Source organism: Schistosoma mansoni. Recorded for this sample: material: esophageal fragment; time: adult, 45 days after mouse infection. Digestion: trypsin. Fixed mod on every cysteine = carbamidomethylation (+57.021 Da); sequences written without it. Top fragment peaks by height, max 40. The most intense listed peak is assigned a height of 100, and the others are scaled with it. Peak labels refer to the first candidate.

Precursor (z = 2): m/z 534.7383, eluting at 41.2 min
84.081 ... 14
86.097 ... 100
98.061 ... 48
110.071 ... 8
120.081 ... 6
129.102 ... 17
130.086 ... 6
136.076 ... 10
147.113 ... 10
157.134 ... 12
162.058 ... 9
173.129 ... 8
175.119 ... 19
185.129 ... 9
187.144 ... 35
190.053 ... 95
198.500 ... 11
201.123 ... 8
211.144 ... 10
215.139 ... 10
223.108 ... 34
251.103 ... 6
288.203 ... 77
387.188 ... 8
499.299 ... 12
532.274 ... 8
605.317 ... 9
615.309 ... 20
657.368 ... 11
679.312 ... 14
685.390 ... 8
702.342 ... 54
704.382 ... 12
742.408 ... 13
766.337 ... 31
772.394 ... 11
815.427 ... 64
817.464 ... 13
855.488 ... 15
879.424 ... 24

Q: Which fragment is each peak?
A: [(86.097, "imm L/I"), (162.058, "a1"), (173.129, "internal LS-CO"), (175.119, "y1"), (190.053, "b1"), (201.123, "internal LS"), (288.203, "y2"), (532.274, "y4"), (615.309, "y5-CH4SO"), (679.312, "y5"), (702.342, "y6-CH4SO"), (766.337, "y6"), (815.427, "y7-CH4SO"), (879.424, "y7")]

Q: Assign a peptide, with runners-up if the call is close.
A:
1) [Acetyl]-M[Oxidation]LSM[Oxidation]EDIR - almost certain, 99%

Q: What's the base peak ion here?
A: m/z 86.097 represents imm L/I, namely the immonium ion of leucine or isoleucine.

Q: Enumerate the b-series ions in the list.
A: b1.